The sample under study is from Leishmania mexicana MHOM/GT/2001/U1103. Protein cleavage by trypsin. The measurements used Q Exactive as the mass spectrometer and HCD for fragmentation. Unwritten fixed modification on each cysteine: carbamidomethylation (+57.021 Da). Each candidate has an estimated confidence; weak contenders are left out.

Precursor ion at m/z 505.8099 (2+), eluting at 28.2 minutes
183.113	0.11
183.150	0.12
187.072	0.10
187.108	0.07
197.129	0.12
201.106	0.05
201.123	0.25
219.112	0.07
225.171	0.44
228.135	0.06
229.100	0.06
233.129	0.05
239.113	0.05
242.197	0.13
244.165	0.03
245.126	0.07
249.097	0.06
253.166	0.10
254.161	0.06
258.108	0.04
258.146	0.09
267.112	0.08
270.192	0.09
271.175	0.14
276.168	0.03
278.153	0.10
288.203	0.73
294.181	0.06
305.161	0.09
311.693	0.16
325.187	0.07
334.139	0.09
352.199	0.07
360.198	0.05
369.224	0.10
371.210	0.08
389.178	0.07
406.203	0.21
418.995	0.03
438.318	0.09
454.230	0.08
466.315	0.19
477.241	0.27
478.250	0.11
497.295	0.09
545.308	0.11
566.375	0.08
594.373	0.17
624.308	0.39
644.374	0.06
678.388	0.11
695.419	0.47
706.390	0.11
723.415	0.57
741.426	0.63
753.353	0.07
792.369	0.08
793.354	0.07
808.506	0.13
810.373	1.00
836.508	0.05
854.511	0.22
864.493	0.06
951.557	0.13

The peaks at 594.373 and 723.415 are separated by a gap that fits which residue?
The gap equals 129.042 and corresponds to glutamate (E), which has a residue mass of 129.043.

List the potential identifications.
{"RLPVQEIR": "very strong"}

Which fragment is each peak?
mz,ion
242.197,a2+
253.166,b2-NH3+
270.192,b2+
271.175,y2-NH3+
288.203,y2+
325.187,internal PVQ
438.318,a4+
454.230,internal PVQE
466.315,b4+
497.295,precursor-NH3++
545.308,y4+
566.375,a5+
594.373,b5+
644.374,y5+
695.419,a6+
706.390,b6-NH3+
723.415,b6+
741.426,y6+
808.506,a7+
836.508,b7+
854.511,y7+

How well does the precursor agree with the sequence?
The computed m/z is 505.8089; the error is therefore +2.0 ppm.

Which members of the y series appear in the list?
y2, y4, y5, y6 and y7.

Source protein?
Rib72 protein-like protein (LMXM_36_6380, E9AU74), residues 729 to 736.

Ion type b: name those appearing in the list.
b2, b4, b5, b6 and b7.